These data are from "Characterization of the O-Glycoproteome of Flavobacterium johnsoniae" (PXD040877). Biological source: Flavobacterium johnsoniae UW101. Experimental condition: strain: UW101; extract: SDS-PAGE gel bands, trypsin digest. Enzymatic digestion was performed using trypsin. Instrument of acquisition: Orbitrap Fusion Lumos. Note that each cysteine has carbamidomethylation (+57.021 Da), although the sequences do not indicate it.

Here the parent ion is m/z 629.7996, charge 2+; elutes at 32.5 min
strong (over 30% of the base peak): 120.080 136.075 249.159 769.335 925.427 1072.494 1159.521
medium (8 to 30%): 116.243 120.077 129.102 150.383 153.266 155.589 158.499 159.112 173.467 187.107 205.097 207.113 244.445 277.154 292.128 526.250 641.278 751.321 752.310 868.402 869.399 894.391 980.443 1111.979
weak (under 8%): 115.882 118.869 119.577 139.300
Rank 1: VSFGVQDYSEK (confident)
Elemental formula: C56H83N13O20
Monoisotopic mass: 1257.5877 Da
Precursor mass error: -2.4 ppm
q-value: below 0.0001
Protein: Coproporphyrinogen-III oxidase (Fjoh_2542, A5FGU6)
Neutral mass: 1257.585 Da
Matched peaks: {"immonium F": 120.080, "y1-18": 129.102, "immonium Y": 136.075, "a2": 159.112, "b2": 187.107, "int(FG)": 205.097, "int(SFG)": 292.128, "y4": 526.250, "y5": 641.278, "y6-18": 751.321, "y6-17": 752.310, "y6": 769.335, "y7": 868.402, "y8": 925.427, "y9": 1072.494, "y10": 1159.521}